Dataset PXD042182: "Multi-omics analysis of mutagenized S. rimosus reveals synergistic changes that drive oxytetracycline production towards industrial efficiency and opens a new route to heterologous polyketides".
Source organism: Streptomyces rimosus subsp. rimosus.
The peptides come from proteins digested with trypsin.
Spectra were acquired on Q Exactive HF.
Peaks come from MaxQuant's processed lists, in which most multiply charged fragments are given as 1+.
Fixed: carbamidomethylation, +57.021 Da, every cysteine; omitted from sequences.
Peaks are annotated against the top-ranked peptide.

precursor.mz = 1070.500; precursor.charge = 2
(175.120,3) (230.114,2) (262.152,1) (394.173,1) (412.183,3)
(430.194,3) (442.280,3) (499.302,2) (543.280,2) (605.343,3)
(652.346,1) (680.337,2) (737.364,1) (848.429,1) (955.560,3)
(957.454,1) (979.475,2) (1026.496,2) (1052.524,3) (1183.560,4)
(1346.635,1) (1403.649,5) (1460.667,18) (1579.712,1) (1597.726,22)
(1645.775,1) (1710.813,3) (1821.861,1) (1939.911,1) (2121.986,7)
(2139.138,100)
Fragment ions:
175.120	y1 +R
442.280	y4 +PVA
605.343	y5 +Y
848.429	y7 +NE
979.475	y8 +M
1183.560	y10 +GF
1346.635	y11 +Y
1403.649	y12 +G
1460.667	y13 +G
1597.726	y14 +H
1710.813	y15 +I
1939.911	y17 +TQ
430.194	b4
543.280	b5 +I
680.337	b6 +H
737.364	b7 +G
957.454	b9 +GY
1579.712	y14-H2O
1821.861	y16-NH3
412.183	b4-H2O
652.346	a6
ID: EATQIHGGYGFMNEYPVAR [0.99]
PTMs: none
Share of listed intensity explained: 40%
Cleavages seen: 12 of 18
Protein match: Acyl-CoA dehydrogenase (mmgC11, A0ABY3Z5Q7)
Location: 338-356
Species: Streptomyces rimosus